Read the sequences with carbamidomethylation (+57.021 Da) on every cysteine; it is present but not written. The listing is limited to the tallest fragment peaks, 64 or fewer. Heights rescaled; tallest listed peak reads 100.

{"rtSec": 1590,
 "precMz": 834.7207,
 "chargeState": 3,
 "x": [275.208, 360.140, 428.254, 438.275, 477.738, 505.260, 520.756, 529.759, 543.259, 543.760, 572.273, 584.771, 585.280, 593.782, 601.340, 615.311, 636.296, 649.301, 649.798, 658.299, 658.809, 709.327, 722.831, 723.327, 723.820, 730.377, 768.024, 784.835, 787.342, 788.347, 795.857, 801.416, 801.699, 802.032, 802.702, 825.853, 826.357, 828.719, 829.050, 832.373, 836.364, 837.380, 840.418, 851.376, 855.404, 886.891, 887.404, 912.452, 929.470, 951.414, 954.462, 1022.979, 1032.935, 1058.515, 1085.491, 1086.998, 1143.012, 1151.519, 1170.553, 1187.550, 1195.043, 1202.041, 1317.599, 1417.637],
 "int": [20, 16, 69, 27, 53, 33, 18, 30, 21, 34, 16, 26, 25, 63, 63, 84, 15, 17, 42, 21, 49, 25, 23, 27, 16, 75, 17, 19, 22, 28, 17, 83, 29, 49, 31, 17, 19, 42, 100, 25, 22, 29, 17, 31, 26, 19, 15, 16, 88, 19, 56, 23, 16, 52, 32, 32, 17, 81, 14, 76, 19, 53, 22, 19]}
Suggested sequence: no reliable match
Precursor neutral mass: 2501.140 Da

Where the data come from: The sample is from Adineta vaga. Digest: trypsin. The peptides were measured on timsTOF Pro.